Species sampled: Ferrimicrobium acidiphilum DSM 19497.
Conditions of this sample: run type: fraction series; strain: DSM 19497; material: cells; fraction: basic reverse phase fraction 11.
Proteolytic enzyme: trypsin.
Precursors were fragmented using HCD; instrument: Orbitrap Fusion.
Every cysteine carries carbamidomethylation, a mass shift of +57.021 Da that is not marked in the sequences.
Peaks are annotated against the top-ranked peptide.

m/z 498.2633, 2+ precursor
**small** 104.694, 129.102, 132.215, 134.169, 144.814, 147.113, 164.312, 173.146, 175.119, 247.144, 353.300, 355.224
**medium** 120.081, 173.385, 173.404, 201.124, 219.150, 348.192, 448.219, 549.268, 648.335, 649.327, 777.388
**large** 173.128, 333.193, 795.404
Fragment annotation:
147.11  y1
333.19  y2
448.22  y3
549.27  y4
648.34  y5
795.40  y6
201.12  b2
348.19  b3
129.10  y1-H2O
777.39  y6-H2O
173.13  a2
219.15  internal-FV-CO
247.14  internal-FV
120.08  imm(F)
Best candidate: SLFVTN[Deamidated]WK 0.99
Error: -0.3 ppm
Bond coverage: 6 of 7
Protein match: Cytochrome bc1 complex Rieske iron-sulfur subunit (aioB, A0A0D8FXA0)
Order taken from the database: S1-L2